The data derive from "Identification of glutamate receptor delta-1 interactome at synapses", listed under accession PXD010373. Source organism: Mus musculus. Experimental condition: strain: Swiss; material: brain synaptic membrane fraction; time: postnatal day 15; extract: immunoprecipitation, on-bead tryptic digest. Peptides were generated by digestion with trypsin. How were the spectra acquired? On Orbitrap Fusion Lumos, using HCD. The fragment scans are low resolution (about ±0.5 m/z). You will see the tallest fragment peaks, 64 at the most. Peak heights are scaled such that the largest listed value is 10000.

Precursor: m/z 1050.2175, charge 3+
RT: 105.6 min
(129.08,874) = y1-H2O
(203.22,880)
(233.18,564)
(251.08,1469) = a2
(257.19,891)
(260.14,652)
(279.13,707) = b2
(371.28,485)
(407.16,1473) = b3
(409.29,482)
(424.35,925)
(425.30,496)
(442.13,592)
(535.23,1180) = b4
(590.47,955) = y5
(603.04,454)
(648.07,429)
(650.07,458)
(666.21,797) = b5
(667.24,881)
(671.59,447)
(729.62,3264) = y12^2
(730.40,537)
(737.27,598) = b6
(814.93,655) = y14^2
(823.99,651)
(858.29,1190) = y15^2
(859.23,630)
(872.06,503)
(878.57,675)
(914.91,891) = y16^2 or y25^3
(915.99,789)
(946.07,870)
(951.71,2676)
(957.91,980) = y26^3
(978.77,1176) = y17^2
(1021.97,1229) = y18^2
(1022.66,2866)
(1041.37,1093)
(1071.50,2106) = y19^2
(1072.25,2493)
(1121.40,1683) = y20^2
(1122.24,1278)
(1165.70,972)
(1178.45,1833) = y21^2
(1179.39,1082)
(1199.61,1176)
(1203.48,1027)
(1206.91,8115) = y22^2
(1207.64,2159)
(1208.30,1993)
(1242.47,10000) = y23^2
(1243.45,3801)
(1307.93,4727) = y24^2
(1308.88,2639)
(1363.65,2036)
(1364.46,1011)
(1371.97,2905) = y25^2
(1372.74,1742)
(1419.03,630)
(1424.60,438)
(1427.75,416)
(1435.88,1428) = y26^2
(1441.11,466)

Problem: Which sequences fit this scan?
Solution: FMQQMAGNVVSQLSGLPVWREVTTQLTK (99%)

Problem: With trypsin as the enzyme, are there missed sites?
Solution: 1, namely after R20.

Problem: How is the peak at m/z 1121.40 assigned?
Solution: The ion at m/z 1121.40 is y20^2, corresponding to the last 20 residues (VVSQLSGLPVWREVTTQLTK), charge 2+.

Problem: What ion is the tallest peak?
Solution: The m/z 1242.47 peak is y23^2, meaning the last 23 residues (AGNVVSQLSGLPVWREVTTQLTK), charge 2+.

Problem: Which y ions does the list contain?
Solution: y5, y12, y14, y15, y17, y18, y19, y20, y21, y22, y23, y24, y25 and y26.